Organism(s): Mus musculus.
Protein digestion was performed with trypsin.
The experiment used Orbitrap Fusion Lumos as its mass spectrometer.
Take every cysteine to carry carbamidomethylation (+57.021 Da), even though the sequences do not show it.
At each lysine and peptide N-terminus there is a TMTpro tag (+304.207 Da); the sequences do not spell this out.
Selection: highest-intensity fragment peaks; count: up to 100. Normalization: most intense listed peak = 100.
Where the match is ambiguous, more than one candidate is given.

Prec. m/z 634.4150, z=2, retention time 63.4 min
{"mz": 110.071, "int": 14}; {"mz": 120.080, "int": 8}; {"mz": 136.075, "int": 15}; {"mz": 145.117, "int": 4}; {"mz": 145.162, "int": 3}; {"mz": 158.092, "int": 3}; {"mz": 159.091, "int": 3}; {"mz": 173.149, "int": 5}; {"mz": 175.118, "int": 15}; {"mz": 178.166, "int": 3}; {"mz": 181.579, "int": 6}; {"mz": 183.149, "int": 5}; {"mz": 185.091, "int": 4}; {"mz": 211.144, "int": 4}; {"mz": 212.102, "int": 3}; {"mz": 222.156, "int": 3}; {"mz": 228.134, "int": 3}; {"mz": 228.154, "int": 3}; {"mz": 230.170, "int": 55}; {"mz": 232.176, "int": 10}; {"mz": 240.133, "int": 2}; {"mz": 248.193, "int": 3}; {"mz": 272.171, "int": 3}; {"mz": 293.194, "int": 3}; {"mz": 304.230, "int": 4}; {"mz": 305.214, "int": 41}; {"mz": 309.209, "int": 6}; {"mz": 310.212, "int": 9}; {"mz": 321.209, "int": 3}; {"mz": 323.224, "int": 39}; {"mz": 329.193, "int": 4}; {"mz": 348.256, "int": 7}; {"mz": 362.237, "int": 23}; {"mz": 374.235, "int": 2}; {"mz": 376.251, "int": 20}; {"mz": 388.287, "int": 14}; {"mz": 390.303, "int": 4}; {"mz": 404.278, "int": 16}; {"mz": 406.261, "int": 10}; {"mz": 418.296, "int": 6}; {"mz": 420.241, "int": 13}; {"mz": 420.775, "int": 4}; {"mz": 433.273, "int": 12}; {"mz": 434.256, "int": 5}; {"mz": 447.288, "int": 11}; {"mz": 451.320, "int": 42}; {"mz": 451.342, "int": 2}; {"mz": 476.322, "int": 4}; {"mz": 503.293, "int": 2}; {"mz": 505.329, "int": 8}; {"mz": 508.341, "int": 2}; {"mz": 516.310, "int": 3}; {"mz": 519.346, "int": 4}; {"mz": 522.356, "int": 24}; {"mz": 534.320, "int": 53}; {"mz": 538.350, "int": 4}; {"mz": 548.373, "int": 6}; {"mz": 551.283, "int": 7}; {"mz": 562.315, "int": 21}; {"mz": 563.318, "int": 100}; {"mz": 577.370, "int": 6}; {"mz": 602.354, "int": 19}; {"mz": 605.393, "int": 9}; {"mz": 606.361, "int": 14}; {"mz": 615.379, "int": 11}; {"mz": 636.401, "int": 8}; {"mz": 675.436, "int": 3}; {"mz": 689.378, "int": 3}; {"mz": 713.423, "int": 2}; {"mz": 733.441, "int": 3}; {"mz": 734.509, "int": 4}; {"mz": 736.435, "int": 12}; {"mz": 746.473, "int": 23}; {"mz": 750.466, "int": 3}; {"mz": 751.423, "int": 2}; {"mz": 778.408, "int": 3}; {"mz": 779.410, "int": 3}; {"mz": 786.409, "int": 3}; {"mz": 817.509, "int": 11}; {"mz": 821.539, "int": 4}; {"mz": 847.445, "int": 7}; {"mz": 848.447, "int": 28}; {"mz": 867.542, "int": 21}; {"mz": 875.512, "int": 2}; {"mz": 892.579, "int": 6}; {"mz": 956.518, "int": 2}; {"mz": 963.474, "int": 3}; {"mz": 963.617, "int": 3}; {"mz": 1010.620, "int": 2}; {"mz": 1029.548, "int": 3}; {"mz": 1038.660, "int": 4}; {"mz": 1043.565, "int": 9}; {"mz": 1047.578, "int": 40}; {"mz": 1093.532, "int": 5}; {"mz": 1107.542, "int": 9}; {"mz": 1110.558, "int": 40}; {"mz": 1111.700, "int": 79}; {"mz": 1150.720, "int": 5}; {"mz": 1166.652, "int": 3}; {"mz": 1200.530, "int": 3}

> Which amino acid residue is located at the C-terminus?
K (lysine).

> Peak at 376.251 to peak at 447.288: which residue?
Measured gap 71.037 versus residue mass 71.037: a match to alanine (A).

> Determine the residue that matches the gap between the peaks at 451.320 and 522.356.
Subtraction gives 71.036, which matches the residue mass of alanine (A) (71.037).

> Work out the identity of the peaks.
ion	m/z
intact tag	305.214
a1	348.256
b1	376.251
b2	447.288
y1	451.320
y2-NH3	505.329
b3-H2O	516.310
y2	522.356
b3	534.320
b4-H2O	615.379
y4	734.509
b5	746.473
b6	817.509
y5	821.539
y6	892.579

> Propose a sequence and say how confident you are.
AASVIAK 90%

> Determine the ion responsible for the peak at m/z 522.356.
The signal at m/z 522.356 corresponds to y2, namely the last 2 residues (AK), charge 1+.